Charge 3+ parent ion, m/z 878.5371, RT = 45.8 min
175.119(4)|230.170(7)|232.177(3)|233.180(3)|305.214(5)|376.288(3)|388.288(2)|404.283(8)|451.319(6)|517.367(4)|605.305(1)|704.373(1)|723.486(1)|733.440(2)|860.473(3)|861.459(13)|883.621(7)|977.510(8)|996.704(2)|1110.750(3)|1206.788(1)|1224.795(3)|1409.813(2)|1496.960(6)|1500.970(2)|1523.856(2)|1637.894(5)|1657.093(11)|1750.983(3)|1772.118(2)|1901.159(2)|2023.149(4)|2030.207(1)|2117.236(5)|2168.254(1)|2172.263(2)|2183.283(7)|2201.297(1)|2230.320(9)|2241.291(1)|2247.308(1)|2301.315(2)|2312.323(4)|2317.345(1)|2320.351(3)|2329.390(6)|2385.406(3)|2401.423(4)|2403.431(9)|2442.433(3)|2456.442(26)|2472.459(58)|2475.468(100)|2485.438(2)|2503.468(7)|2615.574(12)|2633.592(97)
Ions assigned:
m/z 305.21: intact tag
m/z 376.29: a1
m/z 404.28: b1
m/z 451.32: y1
m/z 517.37: b2
m/z 733.44: b4
m/z 883.62: y2
m/z 977.51: b6
m/z 996.70: y3
m/z 1110.75: y4
m/z 1224.80: y5
m/z 1409.81: b7
m/z 1523.86: b8
m/z 1637.89: b9
m/z 1657.09: y6
m/z 1750.98: b10
m/z 1772.12: y7
m/z 1901.16: y8
m/z 2030.21: y9
m/z 2117.24: y10
m/z 2183.28: b11
m/z 2230.32: y11
m/z 2633.59: parent
Leading candidate: [TMTpro]-VLSEEDK[TMTpro]NNIK[TMTpro]K[TMTpro], 99%
Modified residues: a TMTpro tag on the N-terminus, a TMTpro tag on K7, a TMTpro tag on K11 and a TMTpro tag on K12
Chemical formula: C92[13C]28H205N21[15N]8O34
Calculated monoisotopic mass: 2632.5906 Da
Mass error: -0.4 ppm
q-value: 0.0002
Source protein: Alpha globin (Hba-a3, A0A9K3Y8D0)
Location: 2-13
Neutral mass: 2632.589 Da
Order taken from the database: none

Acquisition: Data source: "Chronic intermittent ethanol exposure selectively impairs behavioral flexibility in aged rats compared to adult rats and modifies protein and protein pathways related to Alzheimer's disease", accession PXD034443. The sample was obtained from Rattus norvegicus. Experimental condition: material: hippocampus; time: aged (70 weeks old at start); tmt mix: ethanol gavage and water gavage rats; fraction: 10. The enzyme used for digestion was trypsin. MS used: Q Exactive HF.